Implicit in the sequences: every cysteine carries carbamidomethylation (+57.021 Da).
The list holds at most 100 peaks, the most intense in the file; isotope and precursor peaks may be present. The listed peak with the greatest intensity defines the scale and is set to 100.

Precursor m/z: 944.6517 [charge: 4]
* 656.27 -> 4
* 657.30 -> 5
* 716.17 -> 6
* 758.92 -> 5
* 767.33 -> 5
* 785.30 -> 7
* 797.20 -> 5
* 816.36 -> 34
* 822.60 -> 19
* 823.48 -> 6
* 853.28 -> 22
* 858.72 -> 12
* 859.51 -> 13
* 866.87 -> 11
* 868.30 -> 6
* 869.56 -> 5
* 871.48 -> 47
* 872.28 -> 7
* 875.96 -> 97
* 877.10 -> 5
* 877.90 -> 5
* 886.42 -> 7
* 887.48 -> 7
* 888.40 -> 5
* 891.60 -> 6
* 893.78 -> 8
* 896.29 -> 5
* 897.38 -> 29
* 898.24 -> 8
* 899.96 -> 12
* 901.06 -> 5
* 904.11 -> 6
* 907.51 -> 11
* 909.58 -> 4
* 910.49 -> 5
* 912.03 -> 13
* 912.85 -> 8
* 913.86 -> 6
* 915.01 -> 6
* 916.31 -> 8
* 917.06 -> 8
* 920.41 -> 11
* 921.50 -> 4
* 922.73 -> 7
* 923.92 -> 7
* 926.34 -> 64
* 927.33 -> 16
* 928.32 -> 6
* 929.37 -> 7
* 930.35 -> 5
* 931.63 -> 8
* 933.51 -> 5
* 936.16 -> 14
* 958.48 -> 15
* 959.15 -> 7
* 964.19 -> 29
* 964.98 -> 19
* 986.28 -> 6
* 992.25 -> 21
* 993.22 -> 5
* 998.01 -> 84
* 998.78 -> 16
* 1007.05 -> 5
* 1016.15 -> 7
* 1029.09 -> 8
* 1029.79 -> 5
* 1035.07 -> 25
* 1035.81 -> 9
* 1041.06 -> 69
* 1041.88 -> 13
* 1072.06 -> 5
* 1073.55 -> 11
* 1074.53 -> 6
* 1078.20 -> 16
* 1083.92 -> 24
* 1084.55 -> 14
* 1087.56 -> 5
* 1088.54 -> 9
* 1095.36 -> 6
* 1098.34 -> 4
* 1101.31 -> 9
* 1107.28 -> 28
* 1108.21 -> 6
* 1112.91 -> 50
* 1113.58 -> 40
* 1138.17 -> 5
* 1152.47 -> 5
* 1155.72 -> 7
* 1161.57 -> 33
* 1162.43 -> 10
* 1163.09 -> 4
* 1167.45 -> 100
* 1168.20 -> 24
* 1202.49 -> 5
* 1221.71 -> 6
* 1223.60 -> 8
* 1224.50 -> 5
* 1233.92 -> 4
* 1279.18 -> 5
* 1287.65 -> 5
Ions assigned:
ion	m/z
y(15)²⁺	822.60
y(19)²⁺	1073.55
y(22)²⁺ +GNE	1223.60
y(22)³⁺	816.36
y(24)³⁺ +DQ	897.38
y(25)³⁺ +S	926.34
y(27)³⁺ +TN	998.01
y(28)³⁺ +E	1041.06
y(30)³⁺ +SE	1112.91
b(5)	656.27
b(6) +E	785.30
b(7) +T	886.42
b(9) +NS	1087.56
b(10) +D	1202.49
y(31)³⁺ or b(31)³⁺	1167.45
First choice: IYYSEETNSDQGNEDEEEPKETSGSTELHSNEK
ID confidence: almost certain, 99%
Modifications: none | Chemical formula: C154H231N41O70 | Calculated monoisotopic mass: 3774.5776 Da | Explained intensity: 34% | Cleavages seen: 10 of 32 | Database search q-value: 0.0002 | Order not fixed by the main ion series: I1-Y3, S4-E5, G12-E14, D15-E18, P19-K33

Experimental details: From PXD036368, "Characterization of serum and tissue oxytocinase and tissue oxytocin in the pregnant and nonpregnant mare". The biological source of the sample is Equus caballus. The protease used was trypsin. MS instrument: Orbitrap Fusion. Fragment m/z values are accurate only to about 0.5.